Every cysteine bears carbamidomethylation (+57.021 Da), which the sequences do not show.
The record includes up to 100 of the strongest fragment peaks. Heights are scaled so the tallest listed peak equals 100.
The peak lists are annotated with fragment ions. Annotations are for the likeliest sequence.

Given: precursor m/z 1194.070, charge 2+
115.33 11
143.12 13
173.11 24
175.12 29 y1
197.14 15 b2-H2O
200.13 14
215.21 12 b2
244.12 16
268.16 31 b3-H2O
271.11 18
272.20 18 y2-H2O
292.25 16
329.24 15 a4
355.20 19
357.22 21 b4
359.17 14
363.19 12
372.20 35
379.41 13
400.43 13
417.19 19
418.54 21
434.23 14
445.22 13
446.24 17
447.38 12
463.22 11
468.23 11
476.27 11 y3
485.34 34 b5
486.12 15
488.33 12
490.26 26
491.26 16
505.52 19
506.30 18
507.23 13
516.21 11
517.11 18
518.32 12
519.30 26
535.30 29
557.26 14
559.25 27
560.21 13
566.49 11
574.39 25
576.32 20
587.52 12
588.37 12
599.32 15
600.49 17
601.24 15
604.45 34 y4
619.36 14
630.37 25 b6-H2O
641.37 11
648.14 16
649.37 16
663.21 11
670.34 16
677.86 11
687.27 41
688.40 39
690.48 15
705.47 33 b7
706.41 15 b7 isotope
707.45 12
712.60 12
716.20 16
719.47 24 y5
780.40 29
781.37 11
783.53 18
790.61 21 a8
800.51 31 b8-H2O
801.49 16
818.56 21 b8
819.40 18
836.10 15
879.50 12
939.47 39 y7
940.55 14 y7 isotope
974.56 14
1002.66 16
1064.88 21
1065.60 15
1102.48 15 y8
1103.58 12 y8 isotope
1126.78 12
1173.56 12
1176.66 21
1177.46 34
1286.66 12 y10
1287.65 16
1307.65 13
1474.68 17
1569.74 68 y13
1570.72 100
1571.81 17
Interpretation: ITAAQYGIPADAIYGYDQWDR [near certain, 99%]
Modified residues: none
Elemental formula: C109H155N27O34
Calculated monoisotopic mass: 2386.1230 Da
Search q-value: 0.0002
Precursor neutral mass: 2386.125 Da
Residues the ladder does not order: I1-T2, Y6-G7, P9-D11, A12-I13, G15-Y16, W19-D20

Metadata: The sample originates from Methylorubrum extorquens PA1. The sample: strain: PA1; material: bacterial cells; setting: in planta (Arabidopsis thaliana phyllosphere). The sample was digested using trypsin. Fragment spectra were generated by HCD and measured on Orbitrap Fusion. Fragment masses are of low resolution, good to about 0.5 m/z.